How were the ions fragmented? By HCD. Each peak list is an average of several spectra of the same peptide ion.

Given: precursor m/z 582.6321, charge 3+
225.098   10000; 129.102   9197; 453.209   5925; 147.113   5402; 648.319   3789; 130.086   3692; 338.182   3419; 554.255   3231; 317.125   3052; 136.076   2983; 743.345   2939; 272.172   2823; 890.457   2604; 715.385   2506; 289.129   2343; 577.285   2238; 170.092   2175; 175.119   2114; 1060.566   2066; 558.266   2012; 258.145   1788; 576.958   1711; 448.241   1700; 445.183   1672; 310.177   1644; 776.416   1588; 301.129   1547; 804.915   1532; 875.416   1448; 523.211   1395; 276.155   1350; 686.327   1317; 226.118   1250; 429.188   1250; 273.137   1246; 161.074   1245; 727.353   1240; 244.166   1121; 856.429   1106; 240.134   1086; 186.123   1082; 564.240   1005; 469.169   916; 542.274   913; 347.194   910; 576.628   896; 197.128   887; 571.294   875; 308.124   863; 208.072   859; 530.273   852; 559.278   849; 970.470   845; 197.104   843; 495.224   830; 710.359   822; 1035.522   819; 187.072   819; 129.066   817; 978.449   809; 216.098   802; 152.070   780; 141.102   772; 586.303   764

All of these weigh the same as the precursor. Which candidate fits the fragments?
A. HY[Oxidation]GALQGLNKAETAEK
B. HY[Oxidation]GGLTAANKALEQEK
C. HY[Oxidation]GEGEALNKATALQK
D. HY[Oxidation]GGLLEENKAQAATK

Candidate A. The number of matched b and y ions is 18 for A, 5 for B, 5 for C and 4 for D.

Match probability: 99%
Identified fragments: int(GA) at 129.066, y1-H2O at 129.102, y1-NH3 at 130.086, immonium Y at 136.076, y1 at 147.113, y2-H2O at 258.145, y2 at 276.155, a2 at 289.129, int(Y[Oxidation]GA) at 308.124, b2 at 317.125, y3 at 347.194, b4 at 445.183, y4 at 448.241, a5 at 530.273, b5 at 558.266, y5-H2O at 559.278, prec-H2O 3+ at 576.628, prec-NH3 3+ at 576.958, y5 at 577.285, y11-NH3 2+ at 586.303, y6 at 648.319, b6 at 686.327, y14 2+ at 715.385, b14-NH3 2+ at 727.353, b7 at 743.345, y7 at 776.416, y15 2+ at 804.915, b8 at 856.429, y8 at 890.457, b9 at 970.470, y10 at 1060.566